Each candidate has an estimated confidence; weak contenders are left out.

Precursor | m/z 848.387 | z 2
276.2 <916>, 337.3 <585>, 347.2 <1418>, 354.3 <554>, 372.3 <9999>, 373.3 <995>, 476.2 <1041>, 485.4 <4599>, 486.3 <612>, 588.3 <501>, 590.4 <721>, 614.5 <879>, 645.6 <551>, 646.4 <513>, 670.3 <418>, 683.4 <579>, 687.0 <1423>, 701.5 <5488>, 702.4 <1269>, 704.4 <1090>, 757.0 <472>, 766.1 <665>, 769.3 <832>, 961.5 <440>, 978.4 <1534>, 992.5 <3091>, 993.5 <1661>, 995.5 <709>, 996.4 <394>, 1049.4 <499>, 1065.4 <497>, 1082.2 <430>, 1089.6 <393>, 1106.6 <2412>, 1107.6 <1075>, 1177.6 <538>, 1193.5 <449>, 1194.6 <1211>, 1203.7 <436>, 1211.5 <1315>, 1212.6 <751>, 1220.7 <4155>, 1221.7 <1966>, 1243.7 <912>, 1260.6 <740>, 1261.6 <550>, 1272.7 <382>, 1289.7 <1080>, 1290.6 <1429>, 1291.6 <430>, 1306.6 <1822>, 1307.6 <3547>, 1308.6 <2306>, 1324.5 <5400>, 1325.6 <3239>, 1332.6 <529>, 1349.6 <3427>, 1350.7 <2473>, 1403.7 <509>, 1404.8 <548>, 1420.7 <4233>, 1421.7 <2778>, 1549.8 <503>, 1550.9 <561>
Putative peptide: M(ox)QAENNYQSELPQK (prob. 70%) / M(ox)QAENNYQSEIPQK (prob. 30%)
The sequence fits with Ile and with Leu.
Fragment ions for the first candidate: 276.2 b2, 347.2 b3, 354.3 y3-H2O, 372.3 y3, 373.3 y3 isotope, 476.2 b4, 485.4 y4, 486.3 y4 isotope, 590.4 b5, 614.5 y5, 683.4 y6-H2O, 701.5 y6, 702.4 y6 isotope, 704.4 b6, 978.4 b8-NH3, 992.5 y8, 993.5 y8 isotope, 995.5 b8, 996.4 b8 isotope, 1065.4 b9-NH3, 1089.6 y9-NH3, 1106.6 y9, 1107.6 y9 isotope, 1193.5 b10-H2O, 1194.6 b10-NH3, 1203.7 y10-NH3, 1211.5 b10, 1212.6 b10 isotope, 1220.7 y10, 1221.7 y10 isotope, 1306.6 b11-H2O, 1307.6 b11-NH3, 1308.6 b11-NH3 isotope, 1324.5 b11, 1325.6 b11 isotope, 1332.6 y11-NH3, 1349.6 y11, 1350.7 y11 isotope, 1420.7 y12, 1421.7 b12, 1549.8 b13, 1550.9 b13 isotope

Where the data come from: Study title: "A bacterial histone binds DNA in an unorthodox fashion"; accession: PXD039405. Sample details: organism: Bdellovibrio bacteriovorus; material: cells; extract: sucrose gradient top fraction (soluble cytosolic proteins); method: LTQ Orbitrap Velos, CID, 120 min stepped gradient. The proteins underwent trypsin digestion. Note that fragmentation was by CID. Fragments were measured at unit resolution, so match them within 0.5 m/z.